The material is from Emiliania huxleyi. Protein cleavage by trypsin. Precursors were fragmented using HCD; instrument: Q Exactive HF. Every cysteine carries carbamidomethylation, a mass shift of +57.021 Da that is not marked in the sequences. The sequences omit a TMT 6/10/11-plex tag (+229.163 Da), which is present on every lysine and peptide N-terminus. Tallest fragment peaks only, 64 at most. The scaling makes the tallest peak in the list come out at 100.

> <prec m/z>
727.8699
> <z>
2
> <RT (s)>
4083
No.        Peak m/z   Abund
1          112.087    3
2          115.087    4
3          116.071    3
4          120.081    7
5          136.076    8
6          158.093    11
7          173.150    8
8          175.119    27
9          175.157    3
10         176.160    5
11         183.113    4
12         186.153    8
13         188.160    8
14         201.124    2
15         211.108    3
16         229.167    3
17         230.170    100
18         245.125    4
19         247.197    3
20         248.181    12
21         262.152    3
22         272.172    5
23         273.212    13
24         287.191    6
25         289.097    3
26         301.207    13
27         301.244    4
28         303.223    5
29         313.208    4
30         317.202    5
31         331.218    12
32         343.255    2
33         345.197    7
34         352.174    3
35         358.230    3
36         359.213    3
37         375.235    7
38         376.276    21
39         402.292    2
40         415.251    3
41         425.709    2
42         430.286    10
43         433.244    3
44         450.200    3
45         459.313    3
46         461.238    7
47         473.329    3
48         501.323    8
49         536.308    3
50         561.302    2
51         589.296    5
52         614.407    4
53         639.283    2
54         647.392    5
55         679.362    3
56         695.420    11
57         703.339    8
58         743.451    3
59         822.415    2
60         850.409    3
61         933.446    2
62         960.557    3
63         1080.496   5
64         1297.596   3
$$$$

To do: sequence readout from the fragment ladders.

The precursor ion at m/z 727.8699 carries charge 2+, so its neutral mass is 1453.725 Da.

y fragments, read from the C-terminus, starting with one water and one proton (19.018):
y1 175.119: +156.101 = R
y2 262.152: +87.033 = S
y3 375.235: +113.083 = L/I
Beyond the last y ion, up to the whole peptide (MH+): 1079.50 = a gap that this step does not resolve

The b-ion series, read from the N-terminus, with a start of 1.007 (one proton):
b1 301.207: +300.200 = A with the terminal +229.16
b2 461.238: +160.031 = C(+57.02)
b3 589.296: +128.058 = Q
b4 703.339: +114.043 = N
b5 850.409: +147.070 = F
b7 1080.496: +230.087 = possibly E + T
The gap from the last b ion to the whole peptide (MH+, less water) is 356.23, which corresponds to a gap that this step does not resolve

Sequence with mass gaps: ACQNF[230.087 Da]LSR. I and L are not distinguished.

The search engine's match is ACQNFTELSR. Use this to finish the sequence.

TE accounts for the 230.087 gap (calc. 230.090).
Whole peptide: calculated 1453.719 Da, measured 1453.725.

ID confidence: 99%
Annotated peaks: 112.09: Imm-R-NH3 | 120.08: Imm-F | 158.09: y(1)-NH3 | 175.12: y(1) | 230.17: whole tag | 245.13: y(2)-NH3 | 262.15: y(2) | 273.21: a(1) | 301.21: b(1) | 375.24: y(3) | 433.24: a(2) | 461.24: b(2) | 561.30: a(3) | 589.30: b(3) | 703.34: b(4) | 822.42: a(5) | 850.41: b(5) | 933.45: b(6)-H2O | 1080.50: b(7)